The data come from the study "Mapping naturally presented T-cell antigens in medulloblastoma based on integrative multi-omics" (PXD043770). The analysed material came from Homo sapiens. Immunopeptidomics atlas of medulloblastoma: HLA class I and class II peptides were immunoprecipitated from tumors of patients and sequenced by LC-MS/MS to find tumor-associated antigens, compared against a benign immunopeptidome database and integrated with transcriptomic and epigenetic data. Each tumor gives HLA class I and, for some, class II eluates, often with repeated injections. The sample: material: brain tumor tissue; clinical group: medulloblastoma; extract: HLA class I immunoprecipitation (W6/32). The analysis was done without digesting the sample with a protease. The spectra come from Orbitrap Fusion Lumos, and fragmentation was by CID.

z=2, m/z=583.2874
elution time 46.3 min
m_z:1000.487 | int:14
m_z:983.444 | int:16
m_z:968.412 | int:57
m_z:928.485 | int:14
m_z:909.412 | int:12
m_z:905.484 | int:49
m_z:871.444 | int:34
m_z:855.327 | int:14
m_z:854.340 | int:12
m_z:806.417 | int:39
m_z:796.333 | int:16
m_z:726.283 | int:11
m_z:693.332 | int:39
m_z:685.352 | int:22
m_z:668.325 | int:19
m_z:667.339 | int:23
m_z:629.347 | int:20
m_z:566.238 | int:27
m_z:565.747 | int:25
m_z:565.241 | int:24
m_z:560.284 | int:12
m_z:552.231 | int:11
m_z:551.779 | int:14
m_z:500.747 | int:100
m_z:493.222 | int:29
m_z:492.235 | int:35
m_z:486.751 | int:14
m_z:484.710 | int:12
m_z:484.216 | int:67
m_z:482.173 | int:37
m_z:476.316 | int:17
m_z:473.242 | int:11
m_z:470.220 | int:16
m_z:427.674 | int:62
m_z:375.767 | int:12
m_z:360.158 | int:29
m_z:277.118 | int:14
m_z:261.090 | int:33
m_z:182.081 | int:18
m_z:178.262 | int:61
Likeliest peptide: MEVIRNQEF
Chance of being right: 0.99
Elemental formula: C50H80N14O16S; Precursor mass error: +0.4 ppm; Intensity explained: 38%; Bond coverage: 6 of 8; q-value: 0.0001; Order not fixed by the main ion series: M1-E2, N6-Q7
Identified fragments:
m_z:1000.487 | int:14 | assignment:b8
m_z:983.444 | int:16 | assignment:?
m_z:968.412 | int:57 | assignment:?
m_z:928.485 | int:14 | assignment:?
m_z:909.412 | int:12 | assignment:?
m_z:905.484 | int:49 | assignment:y7
m_z:871.444 | int:34 | assignment:b7
m_z:855.327 | int:14 | assignment:?
m_z:854.340 | int:12 | assignment:?
m_z:806.417 | int:39 | assignment:y6
m_z:796.333 | int:16 | assignment:?
m_z:726.283 | int:11 | assignment:?
m_z:693.332 | int:39 | assignment:y5
m_z:685.352 | int:22 | assignment:?
m_z:668.325 | int:19 | assignment:?
m_z:667.339 | int:23 | assignment:?
m_z:629.347 | int:20 | assignment:b5
m_z:566.238 | int:27 | assignment:?
m_z:565.747 | int:25 | assignment:?
m_z:565.241 | int:24 | assignment:?
m_z:560.284 | int:12 | assignment:?
m_z:552.231 | int:11 | assignment:?
m_z:551.779 | int:14 | assignment:?
m_z:500.747 | int:100 | assignment:b8²⁺
m_z:493.222 | int:29 | assignment:?
m_z:492.235 | int:35 | assignment:b8-NH3²⁺
m_z:486.751 | int:14 | assignment:?
m_z:484.710 | int:12 | assignment:?
m_z:484.216 | int:67 | assignment:?
m_z:482.173 | int:37 | assignment:?
m_z:476.316 | int:17 | assignment:?
m_z:473.242 | int:11 | assignment:b4
m_z:470.220 | int:16 | assignment:?
m_z:427.674 | int:62 | assignment:?
m_z:375.767 | int:12 | assignment:?
m_z:360.158 | int:29 | assignment:b3
m_z:277.118 | int:14 | assignment:y2-H2O
m_z:261.090 | int:33 | assignment:b2
m_z:182.081 | int:18 | assignment:?
m_z:178.262 | int:61 | assignment:?